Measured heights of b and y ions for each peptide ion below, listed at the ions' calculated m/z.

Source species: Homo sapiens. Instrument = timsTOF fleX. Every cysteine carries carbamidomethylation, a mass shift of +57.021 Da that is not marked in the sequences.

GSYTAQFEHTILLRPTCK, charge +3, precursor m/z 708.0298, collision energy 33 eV
755.336 94 b7
757.911 999 y12++
857.459 359 y14++
857.949 85 b15++
887.513 623 y7
907.983 393 y15++
908.473 546 b16++
988.488 239 b17++
989.514 350 y16++
1000.597 598 y8
1101.645 171 y9
1122.485 128 b10
1235.569 435 b11

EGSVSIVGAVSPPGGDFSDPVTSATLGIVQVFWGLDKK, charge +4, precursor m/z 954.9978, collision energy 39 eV
893.488 493 y7
899.483 160 b10
986.515 308 b11
992.556 530 y8
1030.083 345 y19++
1087.596 617 y20++
1120.615 999 y9
1131.112 801 y21++
1204.647 728 y22++

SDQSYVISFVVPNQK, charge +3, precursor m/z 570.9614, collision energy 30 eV
793.373 274 b7
880.405 70 b8
918.504 999 y8
1031.588 197 y9
1126.542 70 b10

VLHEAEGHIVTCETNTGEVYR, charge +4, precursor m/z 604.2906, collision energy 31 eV
838.405 599 y7
873.421 500 b8
939.453 999 y8
986.505 549 b9
1085.574 549 b10

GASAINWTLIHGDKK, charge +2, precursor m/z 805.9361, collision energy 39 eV
911.531 406 y8
914.473 508 b9
1027.557 186 b10
1097.610 863 y9
1164.616 999 b11
1211.653 728 y10

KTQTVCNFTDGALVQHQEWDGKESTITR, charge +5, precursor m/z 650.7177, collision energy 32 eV
490.237 45 b8++
661.323 229 y11++
832.398 103 b7
857.911 269 y14++
891.489 58 y8
907.445 959 y15++
963.987 999 y16++
964.968 251 b17++
979.467 394 b8
999.506 340 y17++
1006.516 300 y9
1028.016 287 y18++
1080.514 287 b9
1085.530 134 y19++
1136.054 327 y20++
1192.596 107 y10

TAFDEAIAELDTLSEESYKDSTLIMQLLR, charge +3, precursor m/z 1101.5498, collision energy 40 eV
913.472 700 y15++
948.431 999 b9
956.988 355 y16++
987.602 233 y8
1013.530 112 y17++
1057.494 831 b19++
1061.515 401 b10
1064.054 541 y18++
1074.634 205 y9
1115.008 504 b20++
1121.567 448 y19++
1178.109 523 y20++

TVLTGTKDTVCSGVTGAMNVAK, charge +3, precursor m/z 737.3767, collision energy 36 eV
824.914 307 b17++
890.434 350 b18++
890.476 93 y9
898.438 450 y18++
917.494 585 b9
947.456 385 b19++
947.498 714 y10
948.961 999 y19++
996.990 400 b20++
1005.503 992 y20++
1016.562 842 b10
1034.530 742 y11
1055.038 350 y21++
1176.593 143 b11
1194.561 71 y12

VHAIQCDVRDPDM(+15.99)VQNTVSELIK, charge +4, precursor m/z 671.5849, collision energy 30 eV
777.345 341 b13++
826.880 926 b14++
890.909 548 b15++
903.515 743 y8
923.440 353 b8
930.480 999 y16++
947.930 743 b16++
998.454 341 b17++
1031.573 719 y9
1047.988 865 b18++
1130.642 292 y10

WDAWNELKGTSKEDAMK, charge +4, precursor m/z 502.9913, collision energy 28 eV
601.285 685 b10++
854.422 862 y15++
909.435 450 y8
915.400 470 b7
966.456 490 y9
1094.551 999 y10